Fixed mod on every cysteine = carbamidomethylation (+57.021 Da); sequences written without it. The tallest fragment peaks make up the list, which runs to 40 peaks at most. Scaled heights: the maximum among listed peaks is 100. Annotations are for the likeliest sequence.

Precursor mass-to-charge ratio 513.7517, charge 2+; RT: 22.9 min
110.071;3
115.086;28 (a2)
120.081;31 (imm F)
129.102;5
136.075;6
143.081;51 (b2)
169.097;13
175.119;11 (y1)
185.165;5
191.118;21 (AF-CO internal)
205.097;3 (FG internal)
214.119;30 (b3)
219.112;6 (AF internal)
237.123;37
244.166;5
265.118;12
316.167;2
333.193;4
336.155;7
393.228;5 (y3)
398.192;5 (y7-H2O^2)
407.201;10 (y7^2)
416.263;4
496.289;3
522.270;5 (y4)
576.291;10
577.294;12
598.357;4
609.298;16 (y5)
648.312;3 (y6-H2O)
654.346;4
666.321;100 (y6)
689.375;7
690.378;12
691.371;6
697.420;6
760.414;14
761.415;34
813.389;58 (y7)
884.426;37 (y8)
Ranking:
#1 AAAFGSEFAR - 99%
Elemental formula: C46H67N13O14
Mass error: -4.1 ppm
Explained intensity: 66%
Bonds covered: 7 of 9
Precursor neutral mass: 1025.489 Da

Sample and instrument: Taxonomy: Scophthalmus maximus. The sample: material: liver lipid droplets; time: 48 hours post-injection; treatment: PBS injection (control). enzyme=trypsin. The fragmentation method was HCD, and the measurements were made on Q Exactive HF.